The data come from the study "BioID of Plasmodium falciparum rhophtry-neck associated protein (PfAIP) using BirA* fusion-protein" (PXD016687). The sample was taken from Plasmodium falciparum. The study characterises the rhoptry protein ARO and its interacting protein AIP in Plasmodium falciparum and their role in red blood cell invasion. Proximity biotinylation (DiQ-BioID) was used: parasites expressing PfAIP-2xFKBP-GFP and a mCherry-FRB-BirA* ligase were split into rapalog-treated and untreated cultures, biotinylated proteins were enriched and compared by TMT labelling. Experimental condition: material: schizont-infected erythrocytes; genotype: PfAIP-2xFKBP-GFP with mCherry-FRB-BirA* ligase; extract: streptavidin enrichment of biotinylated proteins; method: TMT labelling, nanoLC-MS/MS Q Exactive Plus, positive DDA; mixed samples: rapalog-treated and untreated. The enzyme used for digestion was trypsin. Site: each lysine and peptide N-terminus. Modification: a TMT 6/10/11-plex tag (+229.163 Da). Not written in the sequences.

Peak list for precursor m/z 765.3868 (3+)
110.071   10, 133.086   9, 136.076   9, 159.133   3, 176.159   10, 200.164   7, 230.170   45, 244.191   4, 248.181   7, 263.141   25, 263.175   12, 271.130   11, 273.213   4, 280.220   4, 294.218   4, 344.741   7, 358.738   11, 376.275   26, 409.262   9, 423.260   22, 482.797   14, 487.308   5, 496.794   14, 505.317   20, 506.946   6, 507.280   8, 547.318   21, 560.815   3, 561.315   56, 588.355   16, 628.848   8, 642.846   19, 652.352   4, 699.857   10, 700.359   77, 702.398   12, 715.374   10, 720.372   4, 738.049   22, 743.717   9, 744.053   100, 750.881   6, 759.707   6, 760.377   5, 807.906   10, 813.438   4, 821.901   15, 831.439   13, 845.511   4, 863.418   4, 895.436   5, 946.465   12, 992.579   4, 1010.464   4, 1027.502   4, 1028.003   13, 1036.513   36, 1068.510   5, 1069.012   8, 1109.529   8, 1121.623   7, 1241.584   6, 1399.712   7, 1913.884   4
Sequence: KEEFEYDENM(+15.99)EK (almost certain)
Modifications: oxidation on M10
Molecular formula: C92[13C]12H159N18[15N]3O34S
Matched intensity: 60%
Bond coverage: 10 of 11
Specificity: one end was not made by the enzyme
Order not fixed by the main ion series: E8-N9
What each peak is: {"prec-CH4SO+++": 744.053, "b_7++": 700.359, "b_5++": 561.315, "whole tag": 230.170, "y_1+": 376.275, "b_3++": 423.260, "y_2+": 505.317, "b_6++": 642.846, "y_3-CH4SO+": 588.355, "b_9++": 821.901, "b_4++": 496.794, "y_5-CH4SO+": 831.439, "y_4-CH4SO+": 702.398, "y_6-CH4SO+": 946.465, "b_2++": 358.738, "Y immonium": 136.076, "y_7-CH4SO+": 1109.529, "b_7+": 1399.712, "b_5+": 1121.623, "prec-NH3+++": 759.707, "y_2-H2O+": 487.308, "y_5+": 895.436, "b_1++": 294.218, "b_3+": 845.511, "y_3+": 652.352, "b_4+": 992.579, "y_6+": 1010.464}